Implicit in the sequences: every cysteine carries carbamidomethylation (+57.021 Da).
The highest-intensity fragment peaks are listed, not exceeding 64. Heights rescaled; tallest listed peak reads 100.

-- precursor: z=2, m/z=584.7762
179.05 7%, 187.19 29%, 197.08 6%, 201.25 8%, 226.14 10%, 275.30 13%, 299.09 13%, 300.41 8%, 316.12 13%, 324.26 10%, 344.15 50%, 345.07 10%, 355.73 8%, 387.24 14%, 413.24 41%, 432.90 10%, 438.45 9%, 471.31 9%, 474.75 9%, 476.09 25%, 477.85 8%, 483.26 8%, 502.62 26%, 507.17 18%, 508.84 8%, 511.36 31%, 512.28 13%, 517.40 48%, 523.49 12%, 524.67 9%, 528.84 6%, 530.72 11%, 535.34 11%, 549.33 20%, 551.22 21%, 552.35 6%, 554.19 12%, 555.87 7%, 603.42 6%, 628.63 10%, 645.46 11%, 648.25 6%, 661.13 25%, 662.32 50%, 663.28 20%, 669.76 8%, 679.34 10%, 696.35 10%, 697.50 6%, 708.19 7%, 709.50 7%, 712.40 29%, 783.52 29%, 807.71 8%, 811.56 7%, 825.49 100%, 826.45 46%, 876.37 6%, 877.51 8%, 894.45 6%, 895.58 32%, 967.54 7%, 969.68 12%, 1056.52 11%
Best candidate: [+27.9949]-WEYCNLKK
Match confidence: probable, 90%
Not ruled out: nothing close
Mods: formylation on the N-terminus
Elemental formula: C53H77N13O15S
Calculated monoisotopic mass: 1167.5383 Da
Error: -0.4 ppm
Bonds covered: 4 of 7
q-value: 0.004
Organism: Homo sapiens
Observed mass: 1167.538 Da
Order not fixed by the main ion series: C4-L6
Fragment assignments: 187.19 = a1; 275.30 = y2; 316.12 = a2; 344.15 = b2; 413.24 = y6 2+; 477.85 = y7 2+; 507.17 = b3; 645.46 = y5-NH3; 662.32 = y5; 663.28 = y5 isotope; 825.49 = y6; 826.45 = y6 isotope; 876.37 = b6-H2O; 877.51 = b6-NH3; 894.45 = b6

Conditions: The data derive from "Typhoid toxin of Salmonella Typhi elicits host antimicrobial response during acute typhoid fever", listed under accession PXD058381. The material is from Homo sapiens. Experimental condition: material: blood plasma, immunodepleted of 14 abundant proteins. The digestion used trypsin. For these measurements the instrument was LTQ Orbitrap Elite and fragmentation was done by CID. MS2 resolution: low (0.5 m/z tolerance).